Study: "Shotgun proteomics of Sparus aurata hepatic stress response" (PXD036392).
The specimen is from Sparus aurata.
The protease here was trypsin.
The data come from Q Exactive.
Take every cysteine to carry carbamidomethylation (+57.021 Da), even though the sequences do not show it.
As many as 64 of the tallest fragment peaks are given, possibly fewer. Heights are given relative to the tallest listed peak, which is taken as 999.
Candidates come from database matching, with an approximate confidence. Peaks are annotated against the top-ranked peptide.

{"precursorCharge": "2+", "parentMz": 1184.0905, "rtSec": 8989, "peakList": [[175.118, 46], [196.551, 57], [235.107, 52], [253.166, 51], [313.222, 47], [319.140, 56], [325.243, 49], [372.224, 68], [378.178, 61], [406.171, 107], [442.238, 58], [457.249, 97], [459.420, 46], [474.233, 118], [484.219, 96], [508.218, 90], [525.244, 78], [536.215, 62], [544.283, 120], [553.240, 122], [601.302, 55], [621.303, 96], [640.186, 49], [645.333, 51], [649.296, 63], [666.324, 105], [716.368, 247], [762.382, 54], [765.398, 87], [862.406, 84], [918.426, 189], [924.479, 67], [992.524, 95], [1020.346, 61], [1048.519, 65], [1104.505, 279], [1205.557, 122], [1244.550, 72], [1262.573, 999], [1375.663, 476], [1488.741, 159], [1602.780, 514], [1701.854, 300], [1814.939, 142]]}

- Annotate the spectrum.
  y1 175.118
y5 457.249
y6 544.283
y7 645.333
y8 716.368
y10 918.426
y11 1104.505
y12 1205.557
y13 1262.573
y14 1375.663
y15 1488.741
y16 1602.780
y17 1701.854
y18 1814.939
b2 235.107
b4 406.171
b5 553.240
b6 666.324
b7 765.398
b9 992.524
b5-17 536.215
b6-17 649.296
b8-17 862.406
a4 378.178
a5 525.244
internal-GNF 319.140

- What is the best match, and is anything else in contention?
  - FSGNFLVNLLGTWSDATSGGPAR: near certain